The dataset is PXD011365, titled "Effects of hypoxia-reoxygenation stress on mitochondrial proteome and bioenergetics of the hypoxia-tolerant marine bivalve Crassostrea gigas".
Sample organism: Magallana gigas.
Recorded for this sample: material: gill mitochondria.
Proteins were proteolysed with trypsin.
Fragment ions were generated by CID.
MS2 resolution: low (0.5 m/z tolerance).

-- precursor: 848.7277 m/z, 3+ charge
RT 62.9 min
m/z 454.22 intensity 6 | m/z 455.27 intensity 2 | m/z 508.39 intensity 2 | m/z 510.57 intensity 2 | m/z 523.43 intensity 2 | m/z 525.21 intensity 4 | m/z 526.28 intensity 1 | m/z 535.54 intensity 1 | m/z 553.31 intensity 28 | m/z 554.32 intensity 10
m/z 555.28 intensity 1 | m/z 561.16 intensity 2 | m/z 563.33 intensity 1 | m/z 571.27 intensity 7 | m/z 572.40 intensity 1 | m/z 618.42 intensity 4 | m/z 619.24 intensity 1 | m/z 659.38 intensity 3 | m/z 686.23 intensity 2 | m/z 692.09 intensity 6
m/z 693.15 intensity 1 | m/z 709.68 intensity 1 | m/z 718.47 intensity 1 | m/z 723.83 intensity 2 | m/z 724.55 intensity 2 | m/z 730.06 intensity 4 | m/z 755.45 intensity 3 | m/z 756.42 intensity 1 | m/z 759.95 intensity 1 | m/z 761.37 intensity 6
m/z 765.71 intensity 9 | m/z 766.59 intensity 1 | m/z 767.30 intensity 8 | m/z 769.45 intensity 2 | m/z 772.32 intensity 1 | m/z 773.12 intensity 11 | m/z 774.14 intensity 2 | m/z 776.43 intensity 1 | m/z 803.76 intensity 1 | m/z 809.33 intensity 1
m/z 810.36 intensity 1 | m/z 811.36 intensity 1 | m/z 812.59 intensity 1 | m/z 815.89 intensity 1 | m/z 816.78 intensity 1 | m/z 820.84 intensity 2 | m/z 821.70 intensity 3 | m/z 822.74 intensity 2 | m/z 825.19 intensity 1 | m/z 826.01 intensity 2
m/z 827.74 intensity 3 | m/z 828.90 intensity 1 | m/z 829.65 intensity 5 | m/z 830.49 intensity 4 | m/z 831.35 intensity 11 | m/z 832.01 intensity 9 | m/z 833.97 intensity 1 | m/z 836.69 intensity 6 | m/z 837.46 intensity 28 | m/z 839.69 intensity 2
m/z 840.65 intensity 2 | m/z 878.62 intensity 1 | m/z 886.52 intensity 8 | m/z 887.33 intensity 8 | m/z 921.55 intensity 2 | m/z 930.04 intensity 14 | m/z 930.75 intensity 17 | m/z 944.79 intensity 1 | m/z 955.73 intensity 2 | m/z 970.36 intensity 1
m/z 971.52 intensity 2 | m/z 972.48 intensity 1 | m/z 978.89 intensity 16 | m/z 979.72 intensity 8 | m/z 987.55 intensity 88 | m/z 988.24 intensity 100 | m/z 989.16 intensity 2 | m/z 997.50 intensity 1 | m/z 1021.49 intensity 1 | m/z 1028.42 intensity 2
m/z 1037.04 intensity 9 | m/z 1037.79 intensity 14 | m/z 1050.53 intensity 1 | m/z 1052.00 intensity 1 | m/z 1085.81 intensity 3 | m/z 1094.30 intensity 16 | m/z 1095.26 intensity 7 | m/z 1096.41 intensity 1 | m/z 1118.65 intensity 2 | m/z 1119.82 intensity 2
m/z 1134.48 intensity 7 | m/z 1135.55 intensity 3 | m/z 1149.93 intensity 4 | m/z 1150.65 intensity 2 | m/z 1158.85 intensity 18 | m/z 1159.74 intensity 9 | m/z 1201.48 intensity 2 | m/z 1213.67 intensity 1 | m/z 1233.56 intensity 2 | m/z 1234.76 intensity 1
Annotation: y10++ (618.42), y12++ (765.71), y13++ (829.65), y14++ (886.52), y15++ (930.04), y16++ (987.55), y17++ (1037.04), y18++ (1094.30), y19++ (1158.85), b5 (571.27), b14++ (832.01), b4-H2O (454.22), b5-H2O or y13+++ (553.31), b7 or y19+++ (773.12), y16-NH3++ or y16-H2O++ (978.89), b4-H2O 13C (455.27), b5 13C (572.40)
Peptide candidates:
  EVENVDSNQFM(ox)DTHIFVTQFK: 99%
Modifications: oxidation on M11
Formula: C112H166N28O38S
Calculated monoisotopic mass: 2543.1639 Da
Precursor error: -1.0 ppm
Explained intensity: 41%
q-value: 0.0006
Order not shown by the fragments: E1-V2, F10-M11, D12-H14, I15-K21